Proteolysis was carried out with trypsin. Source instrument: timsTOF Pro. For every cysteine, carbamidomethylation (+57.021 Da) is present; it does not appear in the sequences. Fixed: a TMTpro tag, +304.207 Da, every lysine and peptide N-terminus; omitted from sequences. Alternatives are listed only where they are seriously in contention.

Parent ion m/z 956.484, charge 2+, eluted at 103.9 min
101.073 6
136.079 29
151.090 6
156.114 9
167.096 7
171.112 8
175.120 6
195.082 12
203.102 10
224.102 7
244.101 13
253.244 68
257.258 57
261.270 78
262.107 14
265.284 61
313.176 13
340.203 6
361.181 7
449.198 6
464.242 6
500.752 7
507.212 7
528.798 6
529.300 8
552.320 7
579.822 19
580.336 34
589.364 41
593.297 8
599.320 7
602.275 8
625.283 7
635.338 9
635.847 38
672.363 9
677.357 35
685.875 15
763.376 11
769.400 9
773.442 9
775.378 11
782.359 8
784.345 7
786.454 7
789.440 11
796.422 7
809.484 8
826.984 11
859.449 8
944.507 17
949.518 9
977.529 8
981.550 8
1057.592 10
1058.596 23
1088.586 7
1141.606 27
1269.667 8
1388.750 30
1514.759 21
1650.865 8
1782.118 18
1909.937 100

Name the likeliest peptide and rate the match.
1) VANPSGNLTETYVQD [0.99]

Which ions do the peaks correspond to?
y2 262.107, y4-NH3 507.212, b3 589.364, y5 625.283, b5 773.442, b7 944.507, b8 1057.592, b9-NH3 1141.606, b10-H2O 1269.667, b11 1388.750, b13 1650.865

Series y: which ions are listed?
y2 and y5.